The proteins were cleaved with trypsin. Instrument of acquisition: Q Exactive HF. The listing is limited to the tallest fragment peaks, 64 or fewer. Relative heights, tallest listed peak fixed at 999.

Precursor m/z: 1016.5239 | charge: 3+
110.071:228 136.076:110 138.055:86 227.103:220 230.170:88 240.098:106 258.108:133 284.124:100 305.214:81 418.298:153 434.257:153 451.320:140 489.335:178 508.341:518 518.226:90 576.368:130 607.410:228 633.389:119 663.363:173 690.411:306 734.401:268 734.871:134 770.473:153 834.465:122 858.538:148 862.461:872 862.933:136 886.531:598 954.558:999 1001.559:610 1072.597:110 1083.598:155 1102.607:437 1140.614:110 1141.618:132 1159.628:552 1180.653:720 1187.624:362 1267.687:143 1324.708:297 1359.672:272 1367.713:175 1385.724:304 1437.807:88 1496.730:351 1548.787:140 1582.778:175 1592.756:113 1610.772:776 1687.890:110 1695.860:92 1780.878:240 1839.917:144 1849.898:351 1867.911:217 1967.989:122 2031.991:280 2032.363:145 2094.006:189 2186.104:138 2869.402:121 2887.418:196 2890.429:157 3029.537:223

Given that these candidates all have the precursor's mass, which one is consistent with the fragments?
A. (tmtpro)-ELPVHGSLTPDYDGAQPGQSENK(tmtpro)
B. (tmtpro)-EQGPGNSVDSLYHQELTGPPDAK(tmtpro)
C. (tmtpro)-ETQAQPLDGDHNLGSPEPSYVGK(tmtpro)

Option C.

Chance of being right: 99%
Labelled peaks: 451.320 (y1) | 508.341 (y2) | 607.410 (y3) | 770.473 (y4) | 954.558 (y6) | 1083.598 (y7) | 1180.653 (y8) | 1267.687 (y9) | 1324.708 (y10) | 2186.104 (y18) | 434.257 (b1) | 663.363 (b3) | 734.401 (b4) | 862.461 (b5) | 1072.597 (b7) | 1187.624 (b8) | 1359.672 (b10) | 1496.730 (b11) | 1610.772 (b12) | 1780.878 (b14) | 1867.911 (b15) | 2094.006 (b17) | 1592.756 (b12-H2O) | 1849.898 (b15-H2O) | 834.465 (a5) | 1159.628 (a8) | 1582.778 (a12) | 1839.917 (a15) | 227.103 (internal PE) | 110.071 (imm H) | 136.076 (imm Y) | 305.214 (whole tag)